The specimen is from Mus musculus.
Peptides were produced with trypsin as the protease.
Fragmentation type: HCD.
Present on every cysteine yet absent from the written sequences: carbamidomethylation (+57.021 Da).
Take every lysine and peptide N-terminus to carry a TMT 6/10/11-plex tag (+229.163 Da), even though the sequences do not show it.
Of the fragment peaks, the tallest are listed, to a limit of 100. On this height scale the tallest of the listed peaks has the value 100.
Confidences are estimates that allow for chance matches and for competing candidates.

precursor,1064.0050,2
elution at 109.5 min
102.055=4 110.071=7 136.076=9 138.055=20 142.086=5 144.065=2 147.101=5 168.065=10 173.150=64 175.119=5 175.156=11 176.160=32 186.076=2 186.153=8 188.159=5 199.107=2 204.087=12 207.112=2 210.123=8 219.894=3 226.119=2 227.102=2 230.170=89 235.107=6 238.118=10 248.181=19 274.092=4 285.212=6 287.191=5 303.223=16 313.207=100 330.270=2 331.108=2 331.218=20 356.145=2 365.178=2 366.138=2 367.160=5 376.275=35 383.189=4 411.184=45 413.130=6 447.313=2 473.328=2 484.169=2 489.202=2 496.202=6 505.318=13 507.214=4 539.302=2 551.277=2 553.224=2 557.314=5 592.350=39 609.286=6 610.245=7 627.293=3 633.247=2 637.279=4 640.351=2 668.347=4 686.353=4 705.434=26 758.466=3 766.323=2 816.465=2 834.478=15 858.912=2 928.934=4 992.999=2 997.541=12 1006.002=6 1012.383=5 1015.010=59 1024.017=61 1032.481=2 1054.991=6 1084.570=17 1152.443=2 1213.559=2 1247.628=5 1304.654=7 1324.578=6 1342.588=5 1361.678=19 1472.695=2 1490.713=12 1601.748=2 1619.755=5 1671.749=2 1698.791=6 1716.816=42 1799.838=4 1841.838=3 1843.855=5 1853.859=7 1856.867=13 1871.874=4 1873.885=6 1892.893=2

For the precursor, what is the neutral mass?
It comes to 2125.995 Da, via (m/z − 1.00728) × 2.

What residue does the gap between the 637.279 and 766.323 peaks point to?
Taking the difference yields 129.044, in agreement with glutamate (E), residue mass 129.043.

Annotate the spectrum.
{"376.275": "y1", "505.318": "y2", "592.350": "y3", "705.434": "y4", "834.478": "y5", "997.541": "y6", "1084.570": "y7", "1247.628": "y8", "1304.654": "y9", "1361.678": "y10", "1490.713": "y11", "1619.755": "y12", "1716.816": "y13", "858.912": "y13²⁺", "411.184": "b1", "637.279": "b3", "766.323": "b4", "816.465": "y5-H2O", "1601.748": "y12-H2O", "1698.791": "y13-H2O", "539.302": "b3-H3PO4", "668.347": "b4-H3PO4", "1032.481": "b8-H3PO4", "1324.578": "b10-H3PO4", "383.189": "a1", "609.286": "a3", "1015.010": "precursor-H3PO4²⁺", "1054.991": "precursor-H2O²⁺", "356.145": "internal PEE", "633.247": "internal PEEGGY", "102.055": "E immonium", "136.076": "Y immonium", "230.170": "cleaved tag"}

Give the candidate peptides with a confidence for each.
T[Phospho]PEEGGYSYEISEK [0.99]

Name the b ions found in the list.
b1, b3 and b4.

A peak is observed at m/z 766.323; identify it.
At m/z 766.323: b4, corresponding to the first 4 residues (TPEE), charge 1+.

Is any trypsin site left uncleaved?
Missed cleavages: none.